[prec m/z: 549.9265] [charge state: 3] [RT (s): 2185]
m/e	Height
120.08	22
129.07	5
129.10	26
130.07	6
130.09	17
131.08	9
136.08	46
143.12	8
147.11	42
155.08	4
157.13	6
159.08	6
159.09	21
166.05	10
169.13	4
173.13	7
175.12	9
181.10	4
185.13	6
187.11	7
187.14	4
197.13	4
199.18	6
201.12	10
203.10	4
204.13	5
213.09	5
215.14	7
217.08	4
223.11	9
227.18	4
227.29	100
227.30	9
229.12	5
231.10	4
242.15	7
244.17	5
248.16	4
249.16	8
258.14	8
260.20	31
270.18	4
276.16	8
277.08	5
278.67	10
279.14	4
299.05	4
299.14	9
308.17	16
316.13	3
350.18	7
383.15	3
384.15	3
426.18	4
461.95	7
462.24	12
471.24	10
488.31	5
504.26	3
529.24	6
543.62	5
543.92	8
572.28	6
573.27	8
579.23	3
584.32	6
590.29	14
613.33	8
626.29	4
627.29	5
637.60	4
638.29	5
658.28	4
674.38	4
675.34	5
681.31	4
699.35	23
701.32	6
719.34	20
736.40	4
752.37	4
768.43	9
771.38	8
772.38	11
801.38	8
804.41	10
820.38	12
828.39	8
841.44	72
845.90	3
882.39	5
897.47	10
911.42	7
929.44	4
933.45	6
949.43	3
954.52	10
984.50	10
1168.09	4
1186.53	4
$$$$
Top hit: AVHYLDETEQWEK
Conf.: very high
Calculated monoisotopic mass: 1646.7577 Da; Share of listed intensity explained: 37%; Bond coverage: 10 of 12; Organism: Homo sapiens; Observed mass: 1646.758 Da
Fragment ions: {"y1-H2O": 129.10, "y1-NH3": 130.09, "Y immonium": 136.08, "a2": 143.12, "y1": 147.11, "W immonium": 159.09, "y3-NH3++": 223.11, "y2-H2O": 258.14, "y2": 276.16, "b3": 308.17, "b6++": 350.18, "y3": 462.24, "b4": 471.24, "int HYLD": 529.24, "parent-H2O+++": 543.92, "y4-H2O": 572.28, "y4-NH3": 573.27, "b5": 584.32, "y4": 590.29, "b6": 699.35, "y5-H2O": 701.32, "y5": 719.34, "y6": 820.38, "b7": 828.39, "b8-H2O": 911.42, "b8": 929.44, "y7": 949.43, "b10": 1186.53}

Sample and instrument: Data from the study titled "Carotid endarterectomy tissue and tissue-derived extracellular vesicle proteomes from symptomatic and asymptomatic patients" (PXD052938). Organism: Homo sapiens. Digested with trypsin. Instrument: Orbitrap Exploris 480, HCD.